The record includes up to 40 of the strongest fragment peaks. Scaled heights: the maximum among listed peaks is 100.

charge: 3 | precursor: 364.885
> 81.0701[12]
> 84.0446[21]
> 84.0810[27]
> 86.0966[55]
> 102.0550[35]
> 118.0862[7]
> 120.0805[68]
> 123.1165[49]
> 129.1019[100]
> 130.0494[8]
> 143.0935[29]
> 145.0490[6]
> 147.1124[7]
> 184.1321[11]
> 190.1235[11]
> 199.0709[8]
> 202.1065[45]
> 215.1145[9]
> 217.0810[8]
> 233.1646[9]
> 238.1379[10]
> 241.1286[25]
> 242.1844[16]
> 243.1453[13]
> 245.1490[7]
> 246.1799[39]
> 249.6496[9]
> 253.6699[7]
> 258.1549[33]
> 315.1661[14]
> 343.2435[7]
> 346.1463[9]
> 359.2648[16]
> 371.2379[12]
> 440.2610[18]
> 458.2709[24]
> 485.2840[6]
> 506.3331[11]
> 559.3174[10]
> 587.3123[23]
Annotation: 84.0446 [imm E-H2O] | 84.0810 [imm K-NH3] | 86.0966 [imm L/I] | 102.0550 [imm E] | 118.0862 [y1] | 120.0805 [imm F] | 199.0709 [internal-SE-H2O] | 217.0810 [internal-SE] | 241.1286 [b2-NH3] | 242.1844 [internal-LK] | 246.1799 [y2] | 253.6699 [y4 2+] | 258.1549 [b2] | 343.2435 [a3] | 359.2648 [y3] | 371.2379 [b3] | 440.2610 [b4-H2O] | 458.2709 [b4] | 506.3331 [y4] | 559.3174 [a5] | 587.3123 [b5]
Suggested sequence: TRISEFLKV
Confidence in the match: 0.99
Modified residues: none | Backbone bonds with an ion: 7 of 8 | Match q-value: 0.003 | Observed mass: 1091.633 Da

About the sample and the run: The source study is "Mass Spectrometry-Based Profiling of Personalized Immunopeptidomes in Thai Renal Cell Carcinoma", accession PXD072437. This one is from Homo sapiens. Take into account that no protease digestion was applied to these peptides. The instrument was Q Exactive HF.